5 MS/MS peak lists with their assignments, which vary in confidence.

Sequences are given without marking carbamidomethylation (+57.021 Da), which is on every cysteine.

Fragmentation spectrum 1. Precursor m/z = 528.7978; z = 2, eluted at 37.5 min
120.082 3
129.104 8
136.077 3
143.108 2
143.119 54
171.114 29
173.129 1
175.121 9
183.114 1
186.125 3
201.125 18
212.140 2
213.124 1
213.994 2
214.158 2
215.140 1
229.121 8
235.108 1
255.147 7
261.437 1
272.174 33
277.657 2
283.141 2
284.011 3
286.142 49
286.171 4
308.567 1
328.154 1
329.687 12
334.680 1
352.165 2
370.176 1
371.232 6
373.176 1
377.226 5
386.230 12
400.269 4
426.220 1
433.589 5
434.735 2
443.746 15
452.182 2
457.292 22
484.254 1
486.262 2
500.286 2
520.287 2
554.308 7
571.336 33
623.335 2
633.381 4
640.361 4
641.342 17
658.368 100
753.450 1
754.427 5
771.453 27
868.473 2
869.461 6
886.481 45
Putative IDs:
* GLDLSNGKPR [99%]
Fragment assignments:
120.082 3 unknown
129.104 8 unknown
136.077 3 unknown
143.108 2 unknown
143.119 54 a2
171.114 29 b2
173.129 1 int. LS-CO
175.121 9 y1
183.114 1 int. LS-H2O
186.125 3 int. GK
201.125 18 int. LS
212.140 2 unknown
213.124 1 unknown
213.994 2 unknown
214.158 2 unknown
215.140 1 unknown
229.121 8 int. LD
235.108 1 unknown
255.147 7 y2-NH3
261.437 1 unknown
272.174 33 y2
277.657 2 y5-NH3++
283.141 2 unknown
284.011 3 unknown
286.142 49 b3
286.171 4 y5++
308.567 1 unknown
328.154 1 unknown
329.687 12 y6++
334.680 1 unknown
352.165 2 unknown
370.176 1 unknown
371.232 6 unknown
373.176 1 unknown
377.226 5 y7-H2O++
386.230 12 y7++
400.269 4 y3
426.220 1 unknown
433.589 5 unknown
434.735 2 y8-H2O++
443.746 15 y8++
452.182 2 unknown
457.292 22 y4
484.254 1 unknown
486.262 2 b5
500.286 2 y9++
520.287 2 precursor-NH3++
554.308 7 y5-NH3
571.336 33 y5
623.335 2 unknown
633.381 4 unknown
640.361 4 y6-H2O
641.342 17 y6-NH3
658.368 100 y6
753.450 1 y7-H2O
754.427 5 y7-NH3
771.453 27 y7
868.473 2 y8-H2O
869.461 6 y8-NH3
886.481 45 y8

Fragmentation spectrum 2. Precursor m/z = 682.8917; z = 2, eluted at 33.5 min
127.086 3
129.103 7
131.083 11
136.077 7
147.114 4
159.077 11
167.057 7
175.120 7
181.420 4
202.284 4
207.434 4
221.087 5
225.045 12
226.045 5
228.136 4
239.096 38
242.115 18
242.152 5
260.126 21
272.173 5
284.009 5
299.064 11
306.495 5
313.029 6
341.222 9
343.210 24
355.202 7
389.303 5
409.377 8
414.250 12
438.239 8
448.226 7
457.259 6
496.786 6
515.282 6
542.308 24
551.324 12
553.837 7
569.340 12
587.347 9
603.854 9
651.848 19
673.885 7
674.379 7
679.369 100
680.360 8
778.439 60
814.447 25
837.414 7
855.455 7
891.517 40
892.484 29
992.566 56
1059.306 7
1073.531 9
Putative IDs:
* SATLTLVHQAPAR [99%]
Fragment assignments:
127.086 3 unknown
129.103 7 unknown
131.083 11 a2
136.077 7 unknown
147.114 4 unknown
159.077 11 b2
167.057 7 unknown
175.120 7 y1
181.420 4 unknown
202.284 4 unknown
207.434 4 unknown
221.087 5 unknown
225.045 12 unknown
226.045 5 unknown
228.136 4 unknown
239.096 38 unknown
242.115 18 b3-H2O
242.152 5 unknown
260.126 21 b3
272.173 5 unknown
284.009 5 unknown
299.064 11 unknown
306.495 5 unknown
313.029 6 unknown
341.222 9 unknown
343.210 24 y3
355.202 7 b4-H2O
389.303 5 unknown
409.377 8 unknown
414.250 12 y4
438.239 8 unknown
448.226 7 unknown
457.259 6 unknown
496.786 6 y9++
515.282 6 unknown
542.308 24 y5
551.324 12 unknown
553.837 7 unknown
569.340 12 b6-H2O
587.347 9 b6
603.854 9 y11++
651.848 19 unknown
673.885 7 precursor-H2O++
674.379 7 precursor-NH3++
679.369 100 y6
680.360 8 unknown
778.439 60 y7
814.447 25 unknown
837.414 7 unknown
855.455 7 unknown
891.517 40 y8
892.484 29 unknown
992.566 56 y9
1059.306 7 unknown
1073.531 9 unknown

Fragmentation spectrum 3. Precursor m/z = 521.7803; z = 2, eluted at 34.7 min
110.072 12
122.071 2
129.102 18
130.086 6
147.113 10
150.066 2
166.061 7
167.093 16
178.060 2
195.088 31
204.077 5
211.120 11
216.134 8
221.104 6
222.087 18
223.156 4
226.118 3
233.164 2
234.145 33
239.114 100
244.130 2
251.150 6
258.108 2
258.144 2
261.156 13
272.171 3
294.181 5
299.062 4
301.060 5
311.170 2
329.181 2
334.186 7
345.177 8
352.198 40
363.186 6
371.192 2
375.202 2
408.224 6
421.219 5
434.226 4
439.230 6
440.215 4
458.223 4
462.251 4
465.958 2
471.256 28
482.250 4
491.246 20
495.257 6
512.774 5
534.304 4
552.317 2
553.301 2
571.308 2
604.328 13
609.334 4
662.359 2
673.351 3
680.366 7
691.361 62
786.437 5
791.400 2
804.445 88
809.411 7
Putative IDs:
* THLSLGAESK [99%]
Fragment assignments:
110.072 12 imm. H
122.071 2 unknown
129.102 18 y1-H2O
130.086 6 y1-NH3
147.113 10 y1
150.066 2 unknown
166.061 7 unknown
167.093 16 unknown
178.060 2 unknown
195.088 31 unknown
204.077 5 unknown
211.120 11 a2
216.134 8 y2-H2O
221.104 6 b2-H2O
222.087 18 unknown
223.156 4 int. HL-CO
226.118 3 unknown
233.164 2 unknown
234.145 33 y2
239.114 100 b2
244.130 2 unknown
251.150 6 int. HL
258.108 2 int. GAE
258.144 2 int. SLG
261.156 13 unknown
272.171 3 unknown
294.181 5 unknown
299.062 4 unknown
301.060 5 unknown
311.170 2 unknown
329.181 2 int. SLGA
334.186 7 b3-H2O
345.177 8 y3-H2O
352.198 40 b3
363.186 6 y3
371.192 2 int. LGAE
375.202 2 unknown
408.224 6 unknown
421.219 5 b4-H2O
434.226 4 y4
439.230 6 b4
440.215 4 unknown
458.223 4 unknown
462.251 4 y9-H2O++
465.958 2 unknown
471.256 28 y9++
482.250 4 unknown
491.246 20 y5
495.257 6 unknown
512.774 5 precursor-H2O++
534.304 4 b5-H2O
552.317 2 b5
553.301 2 unknown
571.308 2 unknown
604.328 13 y6
609.334 4 b6
662.359 2 b7-H2O
673.351 3 y7-H2O
680.366 7 b7
691.361 62 y7
786.437 5 y8-H2O
791.400 2 b8-H2O
804.445 88 y8
809.411 7 b8

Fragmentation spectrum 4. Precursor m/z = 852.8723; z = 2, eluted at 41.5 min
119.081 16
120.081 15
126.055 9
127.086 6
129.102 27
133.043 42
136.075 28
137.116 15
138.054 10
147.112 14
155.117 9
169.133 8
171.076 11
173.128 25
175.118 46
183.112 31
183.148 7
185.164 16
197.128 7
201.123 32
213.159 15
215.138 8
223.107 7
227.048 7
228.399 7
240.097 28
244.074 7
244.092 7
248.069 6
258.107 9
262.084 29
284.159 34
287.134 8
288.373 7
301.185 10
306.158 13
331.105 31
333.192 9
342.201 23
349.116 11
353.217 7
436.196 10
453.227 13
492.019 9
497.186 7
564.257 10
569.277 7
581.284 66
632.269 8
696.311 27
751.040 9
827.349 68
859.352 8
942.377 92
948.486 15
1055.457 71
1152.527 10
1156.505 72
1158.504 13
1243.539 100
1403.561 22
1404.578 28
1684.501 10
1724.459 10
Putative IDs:
* LSTCSTLDMDQFMR [99%]
Fragment assignments:
119.081 16 unknown
120.081 15 imm. F
126.055 9 unknown
127.086 6 unknown
129.102 27 unknown
133.043 42 imm. C(cam)
136.075 28 unknown
137.116 15 unknown
138.054 10 unknown
147.112 14 unknown
155.117 9 unknown
169.133 8 unknown
171.076 11 unknown
173.128 25 a2
175.118 46 y1
183.112 31 b2-H2O
183.148 7 unknown
185.164 16 unknown
197.128 7 int. TL-H2O
201.123 32 b2
213.159 15 unknown
215.138 8 int. TL
223.107 7 unknown
227.048 7 unknown
228.399 7 unknown
240.097 28 unknown
244.074 7 int. TC-H2O
244.092 7 int. DQ
248.069 6 int. CS
258.107 9 unknown
262.084 29 int. TC
284.159 34 b3-H2O
287.134 8 unknown
288.373 7 unknown
301.185 10 unknown
306.158 13 y2
331.105 31 int. STC-H2O
333.192 9 unknown
342.201 23 unknown
349.116 11 int. STC
353.217 7 unknown
436.196 10 y3-NH3
453.227 13 y3
492.019 9 unknown
497.186 7 unknown
564.257 10 y4-NH3
569.277 7 unknown
581.284 66 y4
632.269 8 b6-H2O
696.311 27 y5
751.040 9 unknown
827.349 68 y6
859.352 8 unknown
942.377 92 y7
948.486 15 unknown
1055.457 71 y8
1152.527 10 unknown
1156.505 72 y9
1158.504 13 unknown
1243.539 100 y10
1403.561 22 y11
1404.578 28 unknown
1684.501 10 unknown
1724.459 10 unknown

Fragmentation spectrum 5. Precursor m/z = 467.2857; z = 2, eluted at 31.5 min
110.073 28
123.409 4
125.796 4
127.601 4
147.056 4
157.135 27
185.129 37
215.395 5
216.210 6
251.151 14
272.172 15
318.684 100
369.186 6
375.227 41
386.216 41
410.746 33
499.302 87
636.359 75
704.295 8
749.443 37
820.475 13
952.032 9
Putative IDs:
* IALHLNPR [70%]
* IALHINPR [25%]
The I/L forms fit the peaks equally well.
Fragment assignments for the leading candidate:
110.073 28 imm. H
123.409 4 unknown
125.796 4 unknown
127.601 4 unknown
147.056 4 unknown
157.135 27 a2
185.129 37 b2
215.395 5 unknown
216.210 6 unknown
251.151 14 int. LH
272.172 15 y2
318.684 100 y5++
369.186 6 y3-NH3
375.227 41 y6++
386.216 41 y3
410.746 33 y7++
499.302 87 y4
636.359 75 y5
704.295 8 unknown
749.443 37 y6
820.475 13 y7
952.032 9 unknown

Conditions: The origin of the sample is Homo sapiens. Fragmentation | HCD.